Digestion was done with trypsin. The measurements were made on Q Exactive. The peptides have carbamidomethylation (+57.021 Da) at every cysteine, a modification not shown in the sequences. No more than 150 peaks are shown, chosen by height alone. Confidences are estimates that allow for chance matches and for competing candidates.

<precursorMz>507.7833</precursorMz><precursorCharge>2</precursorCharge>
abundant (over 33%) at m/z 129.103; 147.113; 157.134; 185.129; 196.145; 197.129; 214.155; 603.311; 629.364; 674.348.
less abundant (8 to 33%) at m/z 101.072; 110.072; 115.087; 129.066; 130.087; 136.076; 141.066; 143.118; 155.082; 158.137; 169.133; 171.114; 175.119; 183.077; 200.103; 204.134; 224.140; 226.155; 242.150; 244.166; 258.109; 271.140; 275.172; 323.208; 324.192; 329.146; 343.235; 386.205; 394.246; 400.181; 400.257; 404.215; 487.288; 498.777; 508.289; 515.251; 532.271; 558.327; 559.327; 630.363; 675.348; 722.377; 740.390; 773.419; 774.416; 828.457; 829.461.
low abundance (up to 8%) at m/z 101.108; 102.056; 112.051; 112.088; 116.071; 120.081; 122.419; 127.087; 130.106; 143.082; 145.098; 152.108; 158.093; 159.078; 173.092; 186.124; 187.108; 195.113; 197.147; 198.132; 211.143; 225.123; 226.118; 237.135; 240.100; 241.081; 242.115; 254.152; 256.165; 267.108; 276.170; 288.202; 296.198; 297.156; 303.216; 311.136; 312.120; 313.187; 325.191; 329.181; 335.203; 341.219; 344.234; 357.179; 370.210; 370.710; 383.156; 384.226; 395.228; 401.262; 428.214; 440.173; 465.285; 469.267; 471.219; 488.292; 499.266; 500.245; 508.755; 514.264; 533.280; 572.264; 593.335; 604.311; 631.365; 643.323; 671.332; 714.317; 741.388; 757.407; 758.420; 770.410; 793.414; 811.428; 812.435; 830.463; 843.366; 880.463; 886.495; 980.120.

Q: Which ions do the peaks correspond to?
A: [(129.10, "y1-H2O"), (674.35, "y7"), (214.16, "a2"), (603.31, "y6"), (147.11, "y1"), (224.14, "b2-H2O"), (275.17, "y3"), (773.42, "y8"), (130.09, "y1-NH3"), (204.13, "y2"), (101.07, "a1"), (404.22, "y4"), (324.19, "b3-NH3"), (515.25, "y5-NH3"), (242.15, "b2"), (329.15, "internal AQE"), (271.14, "internal AAQ"), (386.21, "y4-H2O"), (400.18, "internal AAQE"), (675.35, "y7 isotope"), (258.11, "internal EAG"), (774.42, "y8 isotope"), (722.38, "b7-H2O"), (394.25, "b4-H2O"), (740.39, "b7"), (532.27, "y5"), (498.78, "precursor-H2O++"), (323.21, "b3-H2O"), (370.21, "internal VAAQ"), (225.12, "b2-NH3"), (102.06, "Imm-E"), (793.41, "b8-H2O"), (514.26, "y5-H2O"), (604.31, "y6 isotope"), (741.39, "b7 isotope"), (465.29, "b5-H2O"), (186.12, "y2-H2O"), (395.23, "b4-NH3"), (499.27, "precursor-NH3++"), (341.22, "b3"), (130.11, "y1-H2O isotope"), (811.43, "b8"), (886.50, "y9"), (101.11, "Imm-K"), (240.10, "internal EAG-H2O"), (311.14, "internal AQE-H2O"), (187.11, "y2-NH3"), (812.44, "b8 isotope")]

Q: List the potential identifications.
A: QLVAAQEAGK
Estimated probability: 99%

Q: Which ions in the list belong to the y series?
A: y1, y2, y3, y4, y5, y6, y7, y8 and y9.

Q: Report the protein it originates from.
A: NADH-ubiquinone oxidoreductase 21.3 kDa subunit (20H10.080, P19968), residues 128 to 137.

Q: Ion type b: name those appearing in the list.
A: b2, b3, b7 and b8.